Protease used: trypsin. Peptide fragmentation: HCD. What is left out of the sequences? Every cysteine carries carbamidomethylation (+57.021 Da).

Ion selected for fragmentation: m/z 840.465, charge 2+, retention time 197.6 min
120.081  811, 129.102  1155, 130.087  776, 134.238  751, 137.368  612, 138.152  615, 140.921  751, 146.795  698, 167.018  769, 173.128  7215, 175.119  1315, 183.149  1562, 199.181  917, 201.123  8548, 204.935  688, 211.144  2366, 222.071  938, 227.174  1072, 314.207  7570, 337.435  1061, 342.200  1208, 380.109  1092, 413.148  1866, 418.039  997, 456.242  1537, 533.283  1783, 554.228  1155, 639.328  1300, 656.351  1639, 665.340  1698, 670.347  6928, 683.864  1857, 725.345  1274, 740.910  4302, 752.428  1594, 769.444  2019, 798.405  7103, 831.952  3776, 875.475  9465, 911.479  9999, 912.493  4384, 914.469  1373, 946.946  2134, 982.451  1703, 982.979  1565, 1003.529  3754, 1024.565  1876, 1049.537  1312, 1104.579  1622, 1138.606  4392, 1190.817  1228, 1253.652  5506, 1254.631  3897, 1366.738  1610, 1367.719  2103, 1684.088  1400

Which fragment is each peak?
175.119: y_1 +R
533.283: y_4 +MNL
670.347: y_5 +H
798.405: y_6 +Q
911.479: y_7 +I
456.242: y_7^2
1024.565: y_8 +I
1138.606: y_9 +N
1253.652: y_10 +D
1366.738: y_11 +L
683.864: y_11^2
201.123: b_2 +SI
314.207: b_3 +L
656.351: b_6 +LDN
769.444: b_7 +I
639.328: b_6-NH3
752.428: b_7-NH3
173.128: a_2
831.952: p-NH3^2
199.181: int(IL-CO)
227.174: int(IL)
342.200: int(LLD)

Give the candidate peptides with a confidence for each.
SILLDNIIQHMNLR
Conf.: firm
Other possibilities: none close